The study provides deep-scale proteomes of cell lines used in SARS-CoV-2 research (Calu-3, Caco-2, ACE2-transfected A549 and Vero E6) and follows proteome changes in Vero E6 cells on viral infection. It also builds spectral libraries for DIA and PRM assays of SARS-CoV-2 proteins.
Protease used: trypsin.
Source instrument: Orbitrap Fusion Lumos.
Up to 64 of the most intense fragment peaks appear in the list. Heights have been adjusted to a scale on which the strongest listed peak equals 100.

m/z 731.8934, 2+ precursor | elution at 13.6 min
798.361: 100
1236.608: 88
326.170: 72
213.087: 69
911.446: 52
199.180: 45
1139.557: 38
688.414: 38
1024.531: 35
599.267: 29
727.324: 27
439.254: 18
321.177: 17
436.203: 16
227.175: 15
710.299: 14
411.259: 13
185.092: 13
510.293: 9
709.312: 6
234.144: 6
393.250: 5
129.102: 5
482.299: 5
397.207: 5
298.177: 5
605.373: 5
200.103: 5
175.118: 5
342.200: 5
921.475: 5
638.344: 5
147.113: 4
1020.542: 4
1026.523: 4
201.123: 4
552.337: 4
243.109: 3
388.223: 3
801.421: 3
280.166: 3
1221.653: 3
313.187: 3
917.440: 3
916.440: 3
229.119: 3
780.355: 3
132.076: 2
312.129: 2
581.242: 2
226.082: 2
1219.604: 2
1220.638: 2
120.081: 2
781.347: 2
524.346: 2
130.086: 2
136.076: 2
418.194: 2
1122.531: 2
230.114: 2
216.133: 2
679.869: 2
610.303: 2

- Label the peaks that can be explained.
  y1 +K (147.113); y2 +S (234.144); y3 +S (321.177); y4 +D (436.203); y5 +Y (599.267); y6 +Q (727.324); y7 +A (798.361); y8 +L (911.446); y9 +L (1024.531); y10 +D (1139.557); y11 +P (1236.608); b2 +IL (227.175); b4 +PD (439.254); b5 +L (552.337); y1-H2O (129.102); y1-NH3 (130.086); y2-H2O (216.133); y4-H2O (418.194); y6-H2O (709.312); y6-NH3 (710.299); y7-H2O (780.355); y10-NH3 (1122.531); a2 (199.180); a4 (411.259); a5 (524.346); internal PD-CO (185.092); internal AQ (200.103); internal DL-CO (201.123); internal PD (213.087); internal DL (229.119); internal LAQ (313.187); internal LPD (326.170); internal DLL (342.200); internal PDLLA (510.293); Y immonium (136.076)

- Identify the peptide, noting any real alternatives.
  {"ILPDLLAQYDSSK": "99%"}

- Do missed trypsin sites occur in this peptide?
  There are none.